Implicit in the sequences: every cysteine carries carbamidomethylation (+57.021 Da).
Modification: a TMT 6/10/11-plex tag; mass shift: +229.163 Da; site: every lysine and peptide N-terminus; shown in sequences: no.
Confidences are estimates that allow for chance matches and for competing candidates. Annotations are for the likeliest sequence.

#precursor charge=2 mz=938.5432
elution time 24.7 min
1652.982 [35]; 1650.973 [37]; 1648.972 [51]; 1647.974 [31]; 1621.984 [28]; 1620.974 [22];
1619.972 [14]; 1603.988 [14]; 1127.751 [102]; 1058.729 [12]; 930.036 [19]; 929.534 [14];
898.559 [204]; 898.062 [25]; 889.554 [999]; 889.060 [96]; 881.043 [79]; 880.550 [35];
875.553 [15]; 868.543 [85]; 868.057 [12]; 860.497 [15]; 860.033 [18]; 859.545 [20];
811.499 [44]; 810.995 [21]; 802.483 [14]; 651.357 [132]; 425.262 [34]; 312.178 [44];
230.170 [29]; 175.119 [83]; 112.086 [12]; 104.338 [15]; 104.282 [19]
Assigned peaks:
- immonium R-NH3, 112.086
- y1, 175.119
- tag ion, 230.170
- y2, 312.178
- y3, 425.262
- y5, 651.357
- prec-H3PO4++, 889.554
- prec-H2O++, 929.534
- prec-NH3++, 930.036
- b3, 1058.729
- b4-H3PO4, 1127.751
- b8-H3PO4, 1603.988
Top candidate: NKKS(ph)PEIHR
Confidence in the match: confident, 99%
Formula: C71[13C]12H142N20[15N]3O23P | Monoisotopic mass: 1875.0700 Da | Protein's organism: Mus musculus

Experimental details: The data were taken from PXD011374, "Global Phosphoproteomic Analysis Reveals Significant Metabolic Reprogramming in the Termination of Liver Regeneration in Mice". The sample originates from Mus musculus. The study maps protein phosphorylation in mouse liver at day 5 after partial hepatectomy, the termination phase of liver regeneration. It compares this with control liver. Samples were TMT-labelled and pooled, fractionated by high-pH reverse-phase chromatography, and phosphopeptides were enriched before LC-MS/MS. Sample details: material: liver; extract: phosphopeptides (IMAC enrichment). Protease for the digest: trypsin. Precursors were fragmented using HCD; instrument: Q Exactive Plus.